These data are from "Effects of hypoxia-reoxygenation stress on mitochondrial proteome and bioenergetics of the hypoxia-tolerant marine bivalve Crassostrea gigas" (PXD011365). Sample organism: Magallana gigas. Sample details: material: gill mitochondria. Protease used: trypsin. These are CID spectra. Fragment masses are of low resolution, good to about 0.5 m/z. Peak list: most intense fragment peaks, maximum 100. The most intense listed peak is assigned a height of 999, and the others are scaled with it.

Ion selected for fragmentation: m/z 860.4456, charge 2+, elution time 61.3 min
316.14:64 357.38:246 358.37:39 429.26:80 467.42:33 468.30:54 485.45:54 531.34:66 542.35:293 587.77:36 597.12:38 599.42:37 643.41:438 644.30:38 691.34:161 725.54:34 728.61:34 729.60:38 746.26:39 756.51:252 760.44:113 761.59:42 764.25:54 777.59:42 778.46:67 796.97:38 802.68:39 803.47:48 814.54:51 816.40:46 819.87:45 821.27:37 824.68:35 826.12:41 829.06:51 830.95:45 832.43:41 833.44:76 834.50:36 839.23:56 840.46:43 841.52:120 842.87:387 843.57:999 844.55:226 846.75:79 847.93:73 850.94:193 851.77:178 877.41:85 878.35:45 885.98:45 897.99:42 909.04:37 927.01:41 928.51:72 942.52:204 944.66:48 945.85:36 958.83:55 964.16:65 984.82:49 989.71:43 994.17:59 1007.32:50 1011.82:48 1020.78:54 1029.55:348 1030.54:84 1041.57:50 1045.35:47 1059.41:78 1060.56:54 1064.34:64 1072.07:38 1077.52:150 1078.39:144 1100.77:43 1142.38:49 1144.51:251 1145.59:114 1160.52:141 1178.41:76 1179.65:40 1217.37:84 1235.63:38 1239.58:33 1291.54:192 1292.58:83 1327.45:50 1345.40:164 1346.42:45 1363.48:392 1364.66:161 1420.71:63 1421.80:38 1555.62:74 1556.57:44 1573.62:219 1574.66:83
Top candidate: IGEEFDSVSLTGQPLK
How sure: 99%
Theoretical neutral mass: 1718.8727 Da | Precursor error: +2.3 ppm | Intensity explained: 58% | Bond coverage: 12 of 15 | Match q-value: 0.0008 | Observed mass: 1718.877 Da | Stretches of unproven order: I1-E3, P14-L15
Matched peaks: 843.57 y8, 643.41 y6, 1363.48 b13, 1029.55 y10, 542.35 y5, 756.51 y7, 1144.51 y11, 357.38 y3, 844.55 y8 iso1, 1573.62 b15, 942.52 y9, 1291.54 y12, 1364.66 b13 iso1, 691.34 b6, 1077.52 b10, 1160.52 b11-H2O, 1145.59 y11 iso1, 760.44 b7-H2O, 877.41 b8, 1030.54 y10 iso1, 1292.58 y12 iso1, 1574.66 b15 iso1, 429.26 b4, 778.46 b7, 1420.71 y13, 468.30 y4-NH3, 485.45 y4, 878.35 b8 iso1, 761.59 b7-H2O iso1, 358.37 y3 iso1, 1235.63 b12, 644.30 y6 iso1, 1421.80 y13 iso1